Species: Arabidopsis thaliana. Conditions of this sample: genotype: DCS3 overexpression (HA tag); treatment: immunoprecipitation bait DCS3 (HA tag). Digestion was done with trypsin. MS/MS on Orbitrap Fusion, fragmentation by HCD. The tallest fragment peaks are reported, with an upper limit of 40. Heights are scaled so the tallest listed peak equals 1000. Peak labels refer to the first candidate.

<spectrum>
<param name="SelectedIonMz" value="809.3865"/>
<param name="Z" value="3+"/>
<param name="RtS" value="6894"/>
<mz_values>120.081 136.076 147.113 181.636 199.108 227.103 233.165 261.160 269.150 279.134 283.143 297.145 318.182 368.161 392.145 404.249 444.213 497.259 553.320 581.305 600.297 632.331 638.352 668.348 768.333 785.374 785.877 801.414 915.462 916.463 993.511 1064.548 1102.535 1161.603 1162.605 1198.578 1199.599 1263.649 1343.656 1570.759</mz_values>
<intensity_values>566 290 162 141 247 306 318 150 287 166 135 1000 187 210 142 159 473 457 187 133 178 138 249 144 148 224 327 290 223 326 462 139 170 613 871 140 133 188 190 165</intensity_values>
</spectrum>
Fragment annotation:
147.113  y1 +K
404.249  y4 +TGV
638.352  y6 +SF
801.414  y7 +Y
915.462  y8 +N
261.160  b2 +FL
318.182  b3 +G
233.165  a2
368.161  internal GFY
120.081  immonium F
136.076  immonium Y
Possible peptides: {"FLGFYMVPESGPWNYSFTGVK": "90%"}
Elemental formula: C118H160N24O30S
Calculated mass: 2425.1453 Da
Mass error: -3.1 ppm
Backbone bonds with an ion: 7 of 20
Residues whose order the peaks leave open: F1-L2, F4-W13, S16-F17, T18-V20